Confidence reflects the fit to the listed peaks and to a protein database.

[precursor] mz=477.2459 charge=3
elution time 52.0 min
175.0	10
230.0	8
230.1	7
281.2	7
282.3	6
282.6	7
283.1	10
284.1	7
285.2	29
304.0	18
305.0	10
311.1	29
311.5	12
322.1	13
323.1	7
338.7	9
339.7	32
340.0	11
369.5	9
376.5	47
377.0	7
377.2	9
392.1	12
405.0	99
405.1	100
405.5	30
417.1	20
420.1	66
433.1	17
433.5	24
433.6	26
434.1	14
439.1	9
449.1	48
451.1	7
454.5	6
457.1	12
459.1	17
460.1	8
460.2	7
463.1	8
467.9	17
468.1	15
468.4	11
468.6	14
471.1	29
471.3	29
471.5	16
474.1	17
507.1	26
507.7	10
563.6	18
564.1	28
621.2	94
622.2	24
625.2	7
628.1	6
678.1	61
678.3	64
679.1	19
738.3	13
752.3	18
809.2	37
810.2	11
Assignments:
- 175.0: y1
- 304.0: y2
- 417.1: y3
- 474.1: y4
- 678.3: y6
- 339.7: y6^2
- 433.6: y8^2
- 752.3: b5
- 376.5: b5^2
- 507.1: b8^2
- 563.6: b9^2
- 628.1: b10^2
- 457.1: y4-17
- 405.0: y7^2 or b6^2
- 621.2: y5 or b4
- 809.2: y7 or b6
- 471.1: p-18^3
- 679.1: y6 13C
Candidate sequences:
  [+304.2071]-MGAGMGFGLER (confidence 0.99)
Bond coverage: 6 of 10 | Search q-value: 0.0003 | Protein's organism: Homo sapiens | Observed mass: 1428.716 Da

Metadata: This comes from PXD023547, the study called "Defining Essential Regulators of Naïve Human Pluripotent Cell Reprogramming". The sample was taken from Homo sapiens. Conditions of this sample: material: pluripotent stem cell chromatin; extract: anti-PCGF3+5 chromatin immunoprecipitation (RIME). Cleavage enzyme: trypsin. Instrument used: Orbitrap Fusion Lumos. Fragmentation used: CID. Fragment m/z values are accurate only to about 0.5.